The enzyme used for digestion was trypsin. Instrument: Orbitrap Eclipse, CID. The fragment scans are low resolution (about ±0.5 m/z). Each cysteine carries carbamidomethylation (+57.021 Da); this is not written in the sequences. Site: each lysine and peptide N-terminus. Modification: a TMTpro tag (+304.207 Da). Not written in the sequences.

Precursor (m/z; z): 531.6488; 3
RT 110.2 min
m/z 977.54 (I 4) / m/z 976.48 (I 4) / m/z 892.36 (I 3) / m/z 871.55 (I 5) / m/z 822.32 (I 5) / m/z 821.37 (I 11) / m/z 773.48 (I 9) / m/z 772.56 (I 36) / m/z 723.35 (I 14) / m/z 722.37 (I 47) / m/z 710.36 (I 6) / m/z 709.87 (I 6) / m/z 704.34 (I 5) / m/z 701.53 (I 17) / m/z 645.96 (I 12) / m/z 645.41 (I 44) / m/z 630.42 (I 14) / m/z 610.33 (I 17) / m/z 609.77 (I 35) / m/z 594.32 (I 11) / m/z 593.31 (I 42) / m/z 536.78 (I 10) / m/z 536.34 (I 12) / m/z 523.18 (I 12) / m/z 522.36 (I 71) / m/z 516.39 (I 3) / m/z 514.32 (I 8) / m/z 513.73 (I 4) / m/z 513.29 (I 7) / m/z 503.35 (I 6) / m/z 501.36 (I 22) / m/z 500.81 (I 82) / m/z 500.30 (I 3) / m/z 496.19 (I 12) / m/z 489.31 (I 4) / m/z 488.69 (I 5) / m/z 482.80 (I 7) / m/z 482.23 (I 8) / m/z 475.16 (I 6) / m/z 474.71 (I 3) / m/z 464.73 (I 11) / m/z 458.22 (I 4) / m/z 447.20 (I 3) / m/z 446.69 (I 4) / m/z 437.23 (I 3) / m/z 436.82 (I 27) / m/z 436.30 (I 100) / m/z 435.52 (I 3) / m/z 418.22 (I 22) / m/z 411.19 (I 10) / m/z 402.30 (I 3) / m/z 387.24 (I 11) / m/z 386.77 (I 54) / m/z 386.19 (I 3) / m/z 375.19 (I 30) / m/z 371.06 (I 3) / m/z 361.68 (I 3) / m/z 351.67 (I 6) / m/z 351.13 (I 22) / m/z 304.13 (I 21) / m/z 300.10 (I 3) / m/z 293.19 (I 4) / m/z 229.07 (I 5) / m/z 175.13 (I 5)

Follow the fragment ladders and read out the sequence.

Precursor m/z 531.6488, charge 3+, neutral mass 1591.925 Da.

y ions in order from the C-terminus, measured from water plus a proton (19.018):
y1 175.13: +156.11 = R
y2 304.13: +129.00 = E
y3 375.19: +71.06 = A
y4 522.36: +147.17 = F
y5 593.31: +70.95 = A
y6 722.37: +129.06 = E
y7 821.37: +99.00 = V
y8 892.36: +70.99 = A
Beyond the last y ion, up to the whole peptide (MH+): 700.57 = a gap (residues unknown)

The b ladder begins at 1.007 (a proton) and is read from the N-terminus:
b1 418.22: +417.21 = L/I with the terminal +304.21
b3 630.42: +212.20 = possibly D + P, or L/I + V
b4 701.53: +71.11 = A
b5 772.56: +71.03 = A
b6 871.55: +98.99 = V

That gives L<gap 212.20>AAVEAFAER; these steps do not settle the rest. L stands for leucine or isoleucine, which have the same mass.

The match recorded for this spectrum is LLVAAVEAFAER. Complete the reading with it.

- LV: calculated 212.152, observed 212.20
The whole peptide comes to 1591.926 Da, against 1591.925 measured.

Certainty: 0.99
What each peak is: 175.13 is y1; 304.13 is y2; 361.68 is y6++; 375.19 is y3; 386.77 is b5++; 411.19 is y7++; 418.22 is b1; 436.30 is b6++; 446.69 is y8++; 482.23 is y9++; 500.81 is b7++; 503.35 is a2; 513.29 is b2-H2O; 522.36 is y4; 523.18 is y4 isotope; 536.34 is b8++; 593.31 is y5; 594.32 is y5 isotope; 609.77 is b9++; 630.42 is b3; 645.41 is b10++; 701.53 is b4; 704.34 is y6-H2O; 709.87 is b11++; 722.37 is y6; 723.35 is y6 isotope; 772.56 is b5; 773.48 is b5 isotope; 821.37 is y7; 822.32 is y7 isotope; 871.55 is b6; 892.36 is y8